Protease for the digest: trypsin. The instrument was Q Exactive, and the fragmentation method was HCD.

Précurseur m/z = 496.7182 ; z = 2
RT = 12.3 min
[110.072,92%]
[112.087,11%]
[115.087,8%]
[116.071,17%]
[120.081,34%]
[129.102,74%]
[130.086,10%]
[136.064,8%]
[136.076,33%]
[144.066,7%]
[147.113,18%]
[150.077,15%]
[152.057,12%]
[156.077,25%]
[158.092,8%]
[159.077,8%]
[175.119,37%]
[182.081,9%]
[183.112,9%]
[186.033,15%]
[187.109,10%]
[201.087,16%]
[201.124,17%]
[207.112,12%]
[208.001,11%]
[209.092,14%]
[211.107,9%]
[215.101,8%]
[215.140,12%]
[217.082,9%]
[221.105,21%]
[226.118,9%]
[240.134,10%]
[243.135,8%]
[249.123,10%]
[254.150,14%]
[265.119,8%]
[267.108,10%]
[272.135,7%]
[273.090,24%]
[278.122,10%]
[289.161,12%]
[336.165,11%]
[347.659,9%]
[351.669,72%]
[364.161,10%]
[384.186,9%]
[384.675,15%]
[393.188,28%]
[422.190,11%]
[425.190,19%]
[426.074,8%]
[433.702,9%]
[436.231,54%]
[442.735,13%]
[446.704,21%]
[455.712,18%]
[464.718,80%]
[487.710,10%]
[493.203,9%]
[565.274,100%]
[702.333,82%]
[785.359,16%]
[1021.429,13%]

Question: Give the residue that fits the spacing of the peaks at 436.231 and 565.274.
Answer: Between the peaks lies a gap of 129.043, matching glutamate (E), for which the residue mass is 129.043.

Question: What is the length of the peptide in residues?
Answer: The peptide has 7 residues.

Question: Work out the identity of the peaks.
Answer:
175.119,y_1
289.161,y_2
436.231,y_3
565.274,y_4
702.333,y_5
351.669,y_5(2+)
425.190,y_6(2+)
144.066,b_1
158.092,y_1-NH3
272.135,y_2-NH3
393.188,y_6-CH4SO(2+)
273.090,b_2-H2O
364.161,b_3-CH4SO
493.203,b_4-CH4SO
116.071,a_1
464.718,p-CH4SO(2+)
487.710,p-H2O(2+)
267.108,int(HE)
110.072,imm(H)
112.087,imm(R-NH3)
120.081,imm(F)

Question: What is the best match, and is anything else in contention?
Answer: (ac)-TM(ox)HEFNR
Est. probability: 99%